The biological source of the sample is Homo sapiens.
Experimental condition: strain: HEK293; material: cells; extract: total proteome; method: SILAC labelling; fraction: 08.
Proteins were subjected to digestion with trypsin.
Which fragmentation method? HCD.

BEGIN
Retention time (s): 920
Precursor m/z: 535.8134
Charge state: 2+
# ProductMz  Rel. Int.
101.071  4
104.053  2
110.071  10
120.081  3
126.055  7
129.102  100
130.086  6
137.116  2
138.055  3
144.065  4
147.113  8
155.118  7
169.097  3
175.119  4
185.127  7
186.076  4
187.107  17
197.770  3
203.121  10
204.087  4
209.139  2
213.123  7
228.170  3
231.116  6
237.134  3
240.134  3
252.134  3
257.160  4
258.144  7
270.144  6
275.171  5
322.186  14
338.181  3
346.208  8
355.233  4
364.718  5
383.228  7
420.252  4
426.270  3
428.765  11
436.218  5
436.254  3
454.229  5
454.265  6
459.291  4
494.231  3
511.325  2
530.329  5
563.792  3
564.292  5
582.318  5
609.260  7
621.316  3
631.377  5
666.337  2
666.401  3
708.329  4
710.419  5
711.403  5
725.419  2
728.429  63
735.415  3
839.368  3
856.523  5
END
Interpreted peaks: y1 = 147.113; y2 = 275.171; y3 = 346.208; y4 = 459.291; y5 = 530.329; y6 = 631.377; y7 = 728.429; y7++ = 364.718; y8 = 856.523; y8++ = 428.765; b7 = 725.419; y1-H2O = 129.102; y1-NH3 = 130.086; y2-H2O = 257.160; y2-NH3 = 258.144; y7-H2O = 710.419; y7-NH3 = 711.403; y8-NH3++ = 420.252; a2 = 187.107; internal-PTA-H2O = 252.134; internal-PTA = 270.144; internal-PTAL = 383.228; internal-VKPT = 426.270; internal-PTALA = 454.265; imm. Q = 101.071
Putative peptide: DVKPTALAQK
How sure: 99%
Theoretical neutral mass: 1069.6132 Da; Precursor mass error: -0.9 ppm; Neutral mass: 1069.612 Da